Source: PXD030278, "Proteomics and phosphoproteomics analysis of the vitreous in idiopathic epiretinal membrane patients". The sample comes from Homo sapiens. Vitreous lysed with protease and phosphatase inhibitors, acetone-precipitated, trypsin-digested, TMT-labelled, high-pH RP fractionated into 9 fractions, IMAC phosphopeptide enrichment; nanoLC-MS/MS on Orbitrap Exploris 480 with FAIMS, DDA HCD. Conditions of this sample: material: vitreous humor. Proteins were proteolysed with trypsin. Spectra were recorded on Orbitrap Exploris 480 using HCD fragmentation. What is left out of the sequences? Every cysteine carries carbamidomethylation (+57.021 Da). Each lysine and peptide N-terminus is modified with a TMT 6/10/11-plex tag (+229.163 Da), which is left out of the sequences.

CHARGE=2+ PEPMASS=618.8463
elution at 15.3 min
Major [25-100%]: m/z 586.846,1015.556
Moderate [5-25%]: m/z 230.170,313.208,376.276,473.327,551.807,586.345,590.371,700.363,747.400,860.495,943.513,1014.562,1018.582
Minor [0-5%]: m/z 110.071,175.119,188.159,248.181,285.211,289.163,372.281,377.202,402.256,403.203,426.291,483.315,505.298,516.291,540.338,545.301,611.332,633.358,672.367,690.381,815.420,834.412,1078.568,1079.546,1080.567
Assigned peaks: 376.276 (y1 +K), 473.327 (y2 +P), 633.358 (y3 +C), 690.381 (y4 +G), 747.400 (y5 +G), 860.495 (y6 +L), 377.202 (b1 +M(+15.99)), 672.367 (y4-H2O), 426.291 (b2-CH4SO), 483.315 (b3-CH4SO), 700.363 (b5-CH4SO), 586.846 (precursor-CH4SO^2), 230.170 (tag ion)
Call: M(+15.99)LGGCPK, fairly confident, 90%
Modifications: oxidation on M1; Chemical formula: C47[13C]8H95N11[15N]2O14S2; Precursor mass error: +0.7 ppm; Share of listed intensity explained: 57%; Backbone bonds with an ion: 6 of 6; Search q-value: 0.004; Protein: Glutathione S-transferase class-mu 26 kDa isozyme (P08515); Protein's organism: Schistosoma japonicum; Peptide ends: one end was not made by the enzyme